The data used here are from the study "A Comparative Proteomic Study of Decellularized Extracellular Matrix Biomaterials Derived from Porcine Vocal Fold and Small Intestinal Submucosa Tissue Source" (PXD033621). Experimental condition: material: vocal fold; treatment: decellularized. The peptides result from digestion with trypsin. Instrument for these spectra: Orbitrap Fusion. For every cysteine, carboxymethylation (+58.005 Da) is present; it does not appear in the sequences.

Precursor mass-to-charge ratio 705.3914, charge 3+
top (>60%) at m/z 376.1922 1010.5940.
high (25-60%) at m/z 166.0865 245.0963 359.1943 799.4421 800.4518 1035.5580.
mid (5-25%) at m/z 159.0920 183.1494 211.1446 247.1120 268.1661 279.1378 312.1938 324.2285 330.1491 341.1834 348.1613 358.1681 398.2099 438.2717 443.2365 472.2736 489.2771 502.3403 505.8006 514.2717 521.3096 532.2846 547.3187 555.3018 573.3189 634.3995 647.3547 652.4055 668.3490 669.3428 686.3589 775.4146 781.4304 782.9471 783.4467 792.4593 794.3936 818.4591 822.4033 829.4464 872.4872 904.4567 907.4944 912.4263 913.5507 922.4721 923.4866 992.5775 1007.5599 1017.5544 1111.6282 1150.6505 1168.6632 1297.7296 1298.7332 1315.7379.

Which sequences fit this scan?
VM(ox)TIAPGLFGTPLLNTLPDK (confidence 99%)

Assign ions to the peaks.
int. PL-CO (183.15), int. PL (211.14), b2 (247.11), int. PGL (268.17), int. TPL (312.19), int. PLL (324.23), b3-H2O (330.15), y3-H2O (341.18), b3 (348.16), y3 (359.19), int. PLLN (438.27), b4-H2O (443.24), y4 (472.27), y9++ (505.80), b5-H2O (514.27), b5 (532.28), y10-H2O++ (547.32), y5 (573.32), int. PLLNTL (652.41), b7-H2O (668.35), b7 (686.36), b8-H2O (781.43), y15-H2O++ (782.95), y15-NH3++ (783.45), b8 (799.44), y7 (800.45), y16-H2O++ (818.46), y8 (913.55), y9-H2O (992.58), y9 (1010.59), y10 (1111.63), y11-H2O (1150.65), y11 (1168.66), y12-H2O (1297.73), y12-H2O isotope (1298.73), y12 (1315.74)

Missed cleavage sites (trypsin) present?
It has none.